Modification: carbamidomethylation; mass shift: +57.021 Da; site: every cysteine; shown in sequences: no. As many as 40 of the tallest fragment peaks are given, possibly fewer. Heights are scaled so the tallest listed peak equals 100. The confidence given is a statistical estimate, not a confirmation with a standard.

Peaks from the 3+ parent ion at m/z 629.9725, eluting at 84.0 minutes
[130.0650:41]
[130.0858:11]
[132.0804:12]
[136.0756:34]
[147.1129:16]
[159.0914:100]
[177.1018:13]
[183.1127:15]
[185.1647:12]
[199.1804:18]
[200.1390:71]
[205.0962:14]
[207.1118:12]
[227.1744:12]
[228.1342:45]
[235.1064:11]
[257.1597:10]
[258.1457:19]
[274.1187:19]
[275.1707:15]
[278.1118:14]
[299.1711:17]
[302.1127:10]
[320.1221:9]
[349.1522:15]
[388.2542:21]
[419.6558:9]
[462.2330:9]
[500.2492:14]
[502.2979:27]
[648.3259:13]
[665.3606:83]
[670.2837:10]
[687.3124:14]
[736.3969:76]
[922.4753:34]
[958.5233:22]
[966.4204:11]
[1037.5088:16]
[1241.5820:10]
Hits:
1) NLANSFGFDWAYNLQK (99%)
Chemical formula: C88H122N22O25; Monoisotopic mass: 1886.8951 Da; Error: +0.3 ppm; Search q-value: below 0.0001; Source protein: Apolipophorins (100120378, A0A7M7G5E8); Protein positions: 1205-1220; Measured neutral mass: 1886.896 Da; Residues the ladder does not order: N1-L2, N4-S5, G7-F8
Ion assignments: [(130.0858, "y1-NH3"), (136.0756, "Y immonium"), (147.1129, "y1"), (159.0914, "W immonium"), (177.1018, "FG-CO internal"), (200.1390, "a2"), (205.0962, "FG internal"), (207.1118, "SF-CO internal"), (228.1342, "b2"), (235.1064, "SF internal"), (257.1597, "y2-H2O"), (258.1457, "y2-NH3"), (274.1187, "DW-CO internal"), (275.1707, "y2"), (278.1118, "YN internal"), (299.1711, "b3"), (302.1127, "DW internal"), (320.1221, "GFD internal"), (349.1522, "NSF internal"), (388.2542, "y3"), (462.2330, "AYNL internal"), (500.2492, "b5"), (502.2979, "y4"), (665.3606, "y5"), (687.3124, "b7-NH3"), (736.3969, "y6"), (922.4753, "y7"), (966.4204, "b9"), (1037.5088, "y8"), (1241.5820, "y10")]

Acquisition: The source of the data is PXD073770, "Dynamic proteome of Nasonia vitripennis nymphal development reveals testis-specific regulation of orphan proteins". The specimen is from Nasonia vitripennis. Protein digestion was performed with trypsin. Source instrument: Q Exactive HF.